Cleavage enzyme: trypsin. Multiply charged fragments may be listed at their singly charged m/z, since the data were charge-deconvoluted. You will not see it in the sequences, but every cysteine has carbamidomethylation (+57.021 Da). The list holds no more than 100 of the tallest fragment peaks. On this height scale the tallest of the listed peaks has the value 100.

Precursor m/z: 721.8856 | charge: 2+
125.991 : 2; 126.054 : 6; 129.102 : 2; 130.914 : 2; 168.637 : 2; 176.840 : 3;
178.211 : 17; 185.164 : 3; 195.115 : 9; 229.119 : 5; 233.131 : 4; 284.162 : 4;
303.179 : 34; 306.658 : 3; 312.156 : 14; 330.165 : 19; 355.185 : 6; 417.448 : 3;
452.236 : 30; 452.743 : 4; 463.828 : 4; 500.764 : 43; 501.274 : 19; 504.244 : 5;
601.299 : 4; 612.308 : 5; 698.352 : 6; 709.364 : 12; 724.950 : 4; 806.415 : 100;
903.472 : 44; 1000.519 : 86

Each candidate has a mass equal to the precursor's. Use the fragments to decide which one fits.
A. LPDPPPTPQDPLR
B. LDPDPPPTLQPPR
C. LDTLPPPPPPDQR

LDTLPPPPPPDQR, listed as C. b and y ions with a match: 0 for A, 1 for B and 11 for C.

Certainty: near certain
Assignments: y7 806.415, y9 1000.519, y8 903.472, y9^2 500.764, y2 303.179, y8^2 452.236, b3 330.165, b3-H2O 312.156, y6 709.364, internal PP 195.115, y6^2 355.185, internal PPPPD 504.244, y5 612.308, b2 229.119, internal PPPPPD 601.299